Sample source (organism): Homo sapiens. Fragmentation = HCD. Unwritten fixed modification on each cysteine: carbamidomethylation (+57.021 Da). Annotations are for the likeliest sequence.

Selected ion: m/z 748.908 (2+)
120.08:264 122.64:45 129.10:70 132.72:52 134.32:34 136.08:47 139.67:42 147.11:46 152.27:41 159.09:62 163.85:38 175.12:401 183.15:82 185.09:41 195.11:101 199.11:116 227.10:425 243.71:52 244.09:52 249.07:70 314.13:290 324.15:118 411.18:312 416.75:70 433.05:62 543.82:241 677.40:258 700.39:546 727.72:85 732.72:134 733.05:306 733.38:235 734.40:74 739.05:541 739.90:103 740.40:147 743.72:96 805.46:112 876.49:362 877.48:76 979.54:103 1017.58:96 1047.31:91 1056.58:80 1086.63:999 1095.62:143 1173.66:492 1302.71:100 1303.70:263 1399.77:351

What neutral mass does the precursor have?
Mass (neutral) 1495.801 Da, computed as (m/z − 1.00728) × 2.

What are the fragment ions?
1086.63 y9+, 700.39 y12++, 1173.66 y10+, 227.10 int PE, 175.12 y1+, 876.49 y7+, 1399.77 y12+, 411.18 b4+, 314.13 int PES, 120.08 imm F, 677.40 y5+, 543.82 y9++, 740.40 precursor-NH3++, 324.15 b3+, 199.11 int PE-CO, 805.46 y6+, 739.90 precursor-H2O++, 195.11 b2+, 1302.71 y11+

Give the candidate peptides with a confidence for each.
PPESPLAQLFLER
Confidence: near certain, 99%

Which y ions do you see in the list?
y1, y5, y6, y7, y9, y10, y11 and y12.

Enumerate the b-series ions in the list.
b2, b3 and b4.

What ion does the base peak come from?
m/z 1086.63 corresponds to y9+, i.e. the last 9 residues (PLAQLFLER), charge 1+.

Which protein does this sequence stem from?
Ankyrin repeat and SOCS box protein 9 (ASB9, Q96DX5), residues 240 to 252.